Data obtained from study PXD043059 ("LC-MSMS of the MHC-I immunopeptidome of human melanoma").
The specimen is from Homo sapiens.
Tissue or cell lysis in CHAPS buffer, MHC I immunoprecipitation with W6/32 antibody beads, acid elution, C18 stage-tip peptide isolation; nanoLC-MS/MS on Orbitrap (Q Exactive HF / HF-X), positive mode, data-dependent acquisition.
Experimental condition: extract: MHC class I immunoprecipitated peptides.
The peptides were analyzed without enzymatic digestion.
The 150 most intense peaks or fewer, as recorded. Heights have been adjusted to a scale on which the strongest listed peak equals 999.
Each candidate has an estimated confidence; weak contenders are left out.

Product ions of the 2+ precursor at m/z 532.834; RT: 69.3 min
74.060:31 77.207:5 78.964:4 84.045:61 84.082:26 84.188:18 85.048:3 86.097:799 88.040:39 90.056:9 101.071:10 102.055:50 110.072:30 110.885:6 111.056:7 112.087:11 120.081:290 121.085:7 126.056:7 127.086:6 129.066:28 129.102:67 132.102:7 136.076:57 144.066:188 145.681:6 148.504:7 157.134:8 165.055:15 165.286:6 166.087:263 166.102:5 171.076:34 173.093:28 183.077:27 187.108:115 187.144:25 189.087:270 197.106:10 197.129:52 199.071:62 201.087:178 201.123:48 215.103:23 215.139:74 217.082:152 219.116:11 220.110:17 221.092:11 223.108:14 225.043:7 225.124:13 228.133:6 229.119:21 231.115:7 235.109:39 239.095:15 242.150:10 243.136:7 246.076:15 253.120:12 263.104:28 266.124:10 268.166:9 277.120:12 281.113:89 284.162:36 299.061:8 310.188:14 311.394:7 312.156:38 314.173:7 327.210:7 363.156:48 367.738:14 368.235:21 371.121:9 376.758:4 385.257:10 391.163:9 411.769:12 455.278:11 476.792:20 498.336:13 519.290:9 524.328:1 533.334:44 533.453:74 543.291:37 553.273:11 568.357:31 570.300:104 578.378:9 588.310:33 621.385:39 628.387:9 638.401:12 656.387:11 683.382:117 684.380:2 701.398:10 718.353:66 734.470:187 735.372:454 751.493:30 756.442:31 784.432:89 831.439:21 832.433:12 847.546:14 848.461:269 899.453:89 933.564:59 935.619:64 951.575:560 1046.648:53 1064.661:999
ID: EAIPRIPRL
Assignment confidence: 98%
Competing matches: none found
Mods: none | Chemical formula: C48H85N15O12 | Share of listed intensity explained: 36% | Bond coverage: 6 of 8 | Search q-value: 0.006 | Protein's organism: Homo sapiens | Precursor neutral mass: 1063.653 Da | Stretches of unproven order: P4-R5, P7-R8
Labelled peaks:
precursor+ 1064.661
imm L/I 86.097
y6-NH3+ 734.470
b2+ 201.087
y8+ 935.619
imm E-H2O 84.045
b8+ 933.564
a1+ 102.055
b5++ 284.162
y6+ 751.493
a2+ 173.093
b2-H2O+ 183.077
y3-NH3+ 368.235
y7-NH3+ 847.546
y6-NH3++ 367.738
y4+ 498.336
imm R-NH3 112.087
y3+ 385.257
y1+ 132.102
b3+ 314.173
imm E-H2O isotope 85.048